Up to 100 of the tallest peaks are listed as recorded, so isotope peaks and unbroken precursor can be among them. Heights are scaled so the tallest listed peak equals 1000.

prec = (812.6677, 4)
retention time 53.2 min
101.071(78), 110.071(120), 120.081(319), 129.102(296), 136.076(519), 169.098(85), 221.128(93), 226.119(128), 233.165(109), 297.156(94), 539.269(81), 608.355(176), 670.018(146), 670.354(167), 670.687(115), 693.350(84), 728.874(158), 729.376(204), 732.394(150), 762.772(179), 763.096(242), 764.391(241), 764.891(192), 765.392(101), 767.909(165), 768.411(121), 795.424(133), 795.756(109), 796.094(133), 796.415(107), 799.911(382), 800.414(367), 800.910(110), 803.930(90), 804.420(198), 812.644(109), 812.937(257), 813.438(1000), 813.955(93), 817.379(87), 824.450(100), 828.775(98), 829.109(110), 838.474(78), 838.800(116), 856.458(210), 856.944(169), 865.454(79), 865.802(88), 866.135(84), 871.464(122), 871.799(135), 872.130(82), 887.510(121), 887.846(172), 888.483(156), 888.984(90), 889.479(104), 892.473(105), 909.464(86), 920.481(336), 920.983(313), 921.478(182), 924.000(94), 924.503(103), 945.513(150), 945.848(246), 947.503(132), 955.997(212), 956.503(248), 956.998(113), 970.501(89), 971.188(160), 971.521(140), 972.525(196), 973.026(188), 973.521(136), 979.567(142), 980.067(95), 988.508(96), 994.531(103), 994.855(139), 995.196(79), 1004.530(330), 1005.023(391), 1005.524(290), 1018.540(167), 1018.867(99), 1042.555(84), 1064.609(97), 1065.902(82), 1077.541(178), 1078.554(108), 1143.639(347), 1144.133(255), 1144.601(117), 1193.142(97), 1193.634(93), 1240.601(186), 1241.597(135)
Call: FLPHIPQEDYPAGALAAAFFIASGVRGM[Oxidation]ER
ID confidence: good
Calculated monoisotopic mass: 3246.6284 Da | Precursor error: +4.1 ppm | Share of listed intensity explained: 48% | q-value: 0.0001 | Neutral mass: 3246.642 Da | Order not shown by the fragments: F1-I5, P6-D9, G13-A14, F19-R30
Interpreted peaks:
imm. Q: 101.071
imm. H: 110.071
imm. F: 120.081
imm. Y: 136.076
internal PAG: 226.119
a2: 233.165
internal PAGA: 297.156
b9^2+: 539.269
b5: 608.355
y20^3+: 670.018
y20^3+ 13C: 670.354
y20^3+ 13C2: 670.687
y12^2+: 693.350
y13^2+: 728.874
y13^2+ 13C: 729.376
y14-CH4SO^2+: 732.394
y14^2+: 764.391
y14^2+ 13C: 764.891
y14^2+ 13C2: 765.392
y15-CH4SO^2+: 767.909
y15-CH4SO^2+ 13C: 768.411
y15^2+: 799.911
y15^2+ 13C: 800.414
y15^2+ 13C2: 800.910
y16-CH4SO^2+: 824.450
y16^2+: 856.458
y18-CH4SO^2+: 888.483
y18-CH4SO^2+ 13C: 888.984
y18-CH4SO^2+ 13C2: 889.479
y18^2+: 920.481
y18^2+ 13C: 920.983
y18^2+ 13C2: 921.478
y19-CH4SO^2+: 924.000
y19-CH4SO^2+ 13C: 924.503
y19^2+: 955.997
y19^2+ 13C: 956.503
y19^2+ 13C2: 956.998
y20-CH4SO^2+: 972.525
y20-CH4SO^2+ 13C: 973.026
y20-CH4SO^2+ 13C2: 973.521
y20^2+: 1004.530
b9: 1077.541
b9 13C: 1078.554
b10: 1240.601
b10 13C: 1241.597

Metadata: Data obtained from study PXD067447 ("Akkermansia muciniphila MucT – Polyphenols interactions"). Species of origin: Akkermansia muciniphila ATCC BAA-835. Experimental condition: strain: MucT (ATCC BAA-835); material: cells; medium: basal medium; treatment: vehicle control; time: 12 h. Digestion protease: trypsin. Mass spectrometer: Orbitrap Exploris 480. Fragmentation method: HCD.